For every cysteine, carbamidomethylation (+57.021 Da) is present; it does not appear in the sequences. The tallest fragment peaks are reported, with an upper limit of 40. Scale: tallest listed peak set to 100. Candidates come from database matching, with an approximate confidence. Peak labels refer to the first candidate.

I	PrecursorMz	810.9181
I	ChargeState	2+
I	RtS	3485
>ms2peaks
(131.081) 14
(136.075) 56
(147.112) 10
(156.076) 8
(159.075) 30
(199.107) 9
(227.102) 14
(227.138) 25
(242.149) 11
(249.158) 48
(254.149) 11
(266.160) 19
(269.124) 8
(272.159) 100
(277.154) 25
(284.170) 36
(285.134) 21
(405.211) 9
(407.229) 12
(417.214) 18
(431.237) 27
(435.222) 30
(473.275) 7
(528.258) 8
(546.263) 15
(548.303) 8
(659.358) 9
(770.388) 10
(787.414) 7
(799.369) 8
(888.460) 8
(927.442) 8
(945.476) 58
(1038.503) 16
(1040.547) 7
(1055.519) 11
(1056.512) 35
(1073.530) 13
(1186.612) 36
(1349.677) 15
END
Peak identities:
| m/z | ion |
|---|---|
| 147.112 | y1 +K |
| 284.170 | y2 +H |
| 431.237 | y3 +F |
| 546.263 | y4 +D |
| 787.414 | y6 +QL |
| 888.460 | y7 +T |
| 945.476 | y8 +G |
| 1073.530 | y9 +Q |
| 1186.612 | y10 +L |
| 1349.677 | y11 +Y |
| 159.075 | b2 +SA |
| 272.159 | b3 +I |
| 435.222 | b4 +Y |
| 548.303 | b5 +L |
| 266.160 | y2-H2O |
| 528.258 | y4-H2O |
| 770.388 | y6-NH3 |
| 1055.519 | y9-H2O |
| 1056.512 | y9-NH3 |
| 254.149 | b3-H2O |
| 417.214 | b4-H2O |
| 131.081 | a2 |
| 407.229 | a4 |
| 242.149 | int LQ |
| 249.158 | int IY-CO |
| 277.154 | int IY |
| 285.134 | int FH |
| 405.211 | int YLQ |
| 136.075 | immonium Y |
Plausible peptides:
1) SAIYLQGTQLDFHK (prob. 0.99)
PTMs: none
Molecular formula: C74H113N19O22
Observed mass: 1619.822 Da
Order not fixed by the main ion series: S1-A2, Q9-L10

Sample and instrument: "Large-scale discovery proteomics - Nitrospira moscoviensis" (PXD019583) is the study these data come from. Taxon: Nitrospira moscoviensis. Conditions of this sample: run type: fraction series; strain: M-1; genome: NZ_CP011801.1; material: cells; medium: NOB mineral salts medium with nitrite; setting: membrane bioreactor, steady state; extract: soluble protein fraction, high pH reversed-phase fractionated; fraction: high pH fraction 5. Digest: trypsin. The experiment used Q Exactive as its mass spectrometer.